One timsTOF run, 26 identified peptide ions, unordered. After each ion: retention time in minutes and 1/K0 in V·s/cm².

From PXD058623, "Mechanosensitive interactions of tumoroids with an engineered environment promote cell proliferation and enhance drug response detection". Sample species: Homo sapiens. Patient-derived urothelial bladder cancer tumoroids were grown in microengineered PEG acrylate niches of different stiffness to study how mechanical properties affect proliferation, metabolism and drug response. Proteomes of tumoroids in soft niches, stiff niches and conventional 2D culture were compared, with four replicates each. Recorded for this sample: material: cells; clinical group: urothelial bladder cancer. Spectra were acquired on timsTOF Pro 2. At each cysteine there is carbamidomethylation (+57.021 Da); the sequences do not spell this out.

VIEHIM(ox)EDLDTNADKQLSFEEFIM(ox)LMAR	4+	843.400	42.0	0.892
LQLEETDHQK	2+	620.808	10.0	0.909
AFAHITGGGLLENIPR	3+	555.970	31.9	0.871
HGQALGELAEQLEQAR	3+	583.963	31.2	0.880
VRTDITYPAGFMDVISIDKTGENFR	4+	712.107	37.0	0.941
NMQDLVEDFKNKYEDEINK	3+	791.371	35.4	0.945
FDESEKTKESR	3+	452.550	5.4	0.758
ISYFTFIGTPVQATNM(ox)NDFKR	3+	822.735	35.6	1.024
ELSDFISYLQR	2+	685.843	38.8	0.945
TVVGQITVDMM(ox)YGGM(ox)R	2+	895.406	28.7	1.061
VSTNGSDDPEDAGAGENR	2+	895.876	8.5	1.013
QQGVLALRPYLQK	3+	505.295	27.1	0.848
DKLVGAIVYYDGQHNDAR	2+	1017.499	23.9	1.215
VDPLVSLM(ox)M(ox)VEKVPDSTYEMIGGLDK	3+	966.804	41.2	1.152
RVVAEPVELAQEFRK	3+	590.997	25.5	0.858
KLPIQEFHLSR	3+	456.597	24.5	0.762
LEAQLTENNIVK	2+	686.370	22.2	0.959
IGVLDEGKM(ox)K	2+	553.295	12.1	0.872
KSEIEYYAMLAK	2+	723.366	27.8	1.037
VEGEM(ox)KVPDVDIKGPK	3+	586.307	15.4	0.836
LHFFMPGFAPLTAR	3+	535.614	38.6	0.823
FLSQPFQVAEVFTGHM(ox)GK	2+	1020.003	36.8	1.198
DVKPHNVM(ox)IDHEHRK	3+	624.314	6.4	0.857
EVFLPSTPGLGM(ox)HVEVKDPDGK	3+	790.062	27.1	0.937
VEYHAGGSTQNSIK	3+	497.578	8.3	0.757
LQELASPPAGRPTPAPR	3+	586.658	15.4	0.863